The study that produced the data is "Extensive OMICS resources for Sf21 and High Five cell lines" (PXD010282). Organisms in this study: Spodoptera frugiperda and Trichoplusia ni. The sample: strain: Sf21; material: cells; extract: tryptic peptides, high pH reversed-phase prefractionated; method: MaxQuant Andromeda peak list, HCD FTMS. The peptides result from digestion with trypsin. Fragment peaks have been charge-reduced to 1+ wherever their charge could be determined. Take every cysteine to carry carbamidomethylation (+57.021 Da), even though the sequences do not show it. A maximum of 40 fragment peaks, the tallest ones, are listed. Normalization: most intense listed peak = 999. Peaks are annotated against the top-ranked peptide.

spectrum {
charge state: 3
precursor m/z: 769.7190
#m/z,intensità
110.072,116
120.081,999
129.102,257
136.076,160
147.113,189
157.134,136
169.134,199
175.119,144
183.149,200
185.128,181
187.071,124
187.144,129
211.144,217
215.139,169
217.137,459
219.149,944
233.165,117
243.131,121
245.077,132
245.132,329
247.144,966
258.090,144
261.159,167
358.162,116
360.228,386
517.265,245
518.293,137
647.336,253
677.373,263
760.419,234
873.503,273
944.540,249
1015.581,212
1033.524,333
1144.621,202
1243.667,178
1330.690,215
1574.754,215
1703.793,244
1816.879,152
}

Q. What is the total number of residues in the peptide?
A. It contains 20 residues.

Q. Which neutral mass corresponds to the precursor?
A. 2306.135 Da, which is the difference m/z − 1.00728 multiplied by 3.

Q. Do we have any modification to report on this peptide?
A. No modification to report.

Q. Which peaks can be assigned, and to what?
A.
* 147.113 = y1
* 518.293 = y4
* 647.336 = y5
* 760.419 = y6
* 873.503 = y7
* 944.540 = y8
* 1015.581 = y9
* 1144.621 = y10
* 1330.690 = y12
* 1574.754 = y14
* 1703.793 = y15
* 1816.879 = y16
* 247.144 = b2
* 360.228 = b3
* 129.102 = y1-H2O
* 219.149 = a2
* 157.134 = internal AL-CO
* 185.128 = internal AL
* 187.071 = internal EG
* 217.137 = internal LM-CO
* 233.165 = internal FL-CO
* 245.077 = internal ED
* 245.132 = internal LM
* 261.159 = internal FL
* 358.162 = internal IED
* 120.081 = imm F

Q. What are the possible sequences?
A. VFLMIEDEGEEAALLEENKK, probability 99%

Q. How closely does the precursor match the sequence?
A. The m/z calculates to 769.7190, so the error is 0.0 ppm.